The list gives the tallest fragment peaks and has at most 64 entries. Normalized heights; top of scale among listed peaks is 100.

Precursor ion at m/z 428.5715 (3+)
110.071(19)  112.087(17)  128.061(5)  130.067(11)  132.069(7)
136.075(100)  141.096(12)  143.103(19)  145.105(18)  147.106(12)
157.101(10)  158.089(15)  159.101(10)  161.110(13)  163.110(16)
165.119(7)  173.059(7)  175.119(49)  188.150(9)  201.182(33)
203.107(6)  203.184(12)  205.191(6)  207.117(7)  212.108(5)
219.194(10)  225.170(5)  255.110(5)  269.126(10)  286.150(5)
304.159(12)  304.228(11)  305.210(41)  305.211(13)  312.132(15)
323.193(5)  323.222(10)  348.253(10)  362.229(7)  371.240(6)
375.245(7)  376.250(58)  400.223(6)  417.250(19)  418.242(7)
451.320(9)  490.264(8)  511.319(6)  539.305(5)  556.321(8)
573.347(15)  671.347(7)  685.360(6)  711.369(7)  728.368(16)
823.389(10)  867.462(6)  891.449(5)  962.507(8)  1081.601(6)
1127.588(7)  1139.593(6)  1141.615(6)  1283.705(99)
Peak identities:
m/z 175.119: y1 +R
m/z 304.159: y2 +E
m/z 417.250: y3 +I
m/z 573.347: y4 +R
m/z 376.250: b1 +[iTRAQ8plex]-A
m/z 539.305: b2 +Y
m/z 711.369: b4 +GD
m/z 867.462: b5 +R
m/z 286.150: y2-H2O
m/z 400.223: y3-NH3
m/z 556.321: y4-NH3
m/z 671.347: y5-NH3
m/z 728.368: y6-NH3
m/z 891.449: y7-NH3
m/z 348.253: a1
m/z 511.319: a2
m/z 1283.705: prec
m/z 112.087: imm R-NH3
m/z 136.075: imm Y
m/z 305.211: whole tag
Shortlist:
* [iTRAQ8plex]-AYGDRIER: 0.99
Elemental formula: C48[13C]7H90N17[15N]O17
Monoisotopic mass: 1282.6937 Da

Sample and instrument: Origin (species): Homo sapiens. The sample: strain: Calu-3; material: cells. Protease used: trypsin. The mass spectrometer was TripleTOF 5600.